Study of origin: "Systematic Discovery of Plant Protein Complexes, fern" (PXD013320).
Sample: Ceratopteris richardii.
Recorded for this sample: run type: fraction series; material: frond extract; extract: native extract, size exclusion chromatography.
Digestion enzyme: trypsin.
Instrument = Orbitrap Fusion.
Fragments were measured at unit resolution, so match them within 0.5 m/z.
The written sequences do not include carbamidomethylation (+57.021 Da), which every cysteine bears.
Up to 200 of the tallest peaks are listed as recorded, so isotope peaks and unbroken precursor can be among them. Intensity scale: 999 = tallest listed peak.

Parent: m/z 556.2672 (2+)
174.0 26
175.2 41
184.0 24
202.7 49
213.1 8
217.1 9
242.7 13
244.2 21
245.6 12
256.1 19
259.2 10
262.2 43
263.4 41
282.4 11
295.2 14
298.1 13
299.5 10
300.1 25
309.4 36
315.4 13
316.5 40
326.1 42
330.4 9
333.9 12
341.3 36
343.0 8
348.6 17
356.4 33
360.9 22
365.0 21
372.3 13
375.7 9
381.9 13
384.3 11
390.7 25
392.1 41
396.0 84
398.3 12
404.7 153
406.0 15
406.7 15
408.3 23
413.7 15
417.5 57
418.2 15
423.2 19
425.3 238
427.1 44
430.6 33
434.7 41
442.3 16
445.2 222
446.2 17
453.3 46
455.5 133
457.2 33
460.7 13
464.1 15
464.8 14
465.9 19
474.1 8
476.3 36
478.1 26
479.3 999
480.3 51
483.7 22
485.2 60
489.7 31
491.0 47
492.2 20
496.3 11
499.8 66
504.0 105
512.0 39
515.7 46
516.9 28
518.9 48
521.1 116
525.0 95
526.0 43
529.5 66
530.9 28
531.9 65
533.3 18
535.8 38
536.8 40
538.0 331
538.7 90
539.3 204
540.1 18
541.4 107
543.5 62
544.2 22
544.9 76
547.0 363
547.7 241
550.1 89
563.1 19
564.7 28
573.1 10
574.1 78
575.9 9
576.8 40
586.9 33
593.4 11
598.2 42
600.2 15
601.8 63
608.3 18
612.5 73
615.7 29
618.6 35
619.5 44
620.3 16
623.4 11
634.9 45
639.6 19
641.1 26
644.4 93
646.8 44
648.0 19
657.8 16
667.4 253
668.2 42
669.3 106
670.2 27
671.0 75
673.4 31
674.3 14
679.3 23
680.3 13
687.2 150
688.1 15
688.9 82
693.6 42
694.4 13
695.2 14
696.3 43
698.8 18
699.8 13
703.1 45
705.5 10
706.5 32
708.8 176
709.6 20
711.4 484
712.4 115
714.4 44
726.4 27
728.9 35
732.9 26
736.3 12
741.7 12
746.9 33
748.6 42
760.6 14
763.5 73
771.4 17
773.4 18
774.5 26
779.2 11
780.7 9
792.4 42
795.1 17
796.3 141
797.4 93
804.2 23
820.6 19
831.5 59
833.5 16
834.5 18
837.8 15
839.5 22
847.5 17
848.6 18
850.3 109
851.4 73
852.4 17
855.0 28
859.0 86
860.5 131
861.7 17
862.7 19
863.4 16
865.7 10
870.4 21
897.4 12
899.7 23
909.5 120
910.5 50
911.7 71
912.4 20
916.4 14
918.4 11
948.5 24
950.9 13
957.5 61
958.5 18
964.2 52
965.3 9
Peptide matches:
#1 DSLEEIYSR	0.99
Mods: none
Formula: C47H74N12O19
Calculated monoisotopic mass: 1110.5193 Da
Precursor mass error: +0.5 ppm
Bond coverage: 6 of 8
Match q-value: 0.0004
Measured neutral mass: 1110.520 Da
Order not shown by the fragments: D1-S2, S8-R9
Identified fragments: 262.2 (y2); 425.3 (y3); 538.0 (y4); 667.4 (y5); 796.3 (y6); 909.5 (y7); 455.5 (y7 2+); 445.2 (b4); 574.1 (b5); 687.2 (b6); 850.3 (b7); 521.1 (y4-NH3); 669.3 (b6-H2O); 547.0 (precursor-H2O 2+); 446.2 (b4 isotope); 668.2 (y5 isotope); 670.2 (b6-H2O isotope); 688.1 (b6 isotope); 797.4 (y6 isotope); 851.4 (b7 isotope); 910.5 (y7 isotope)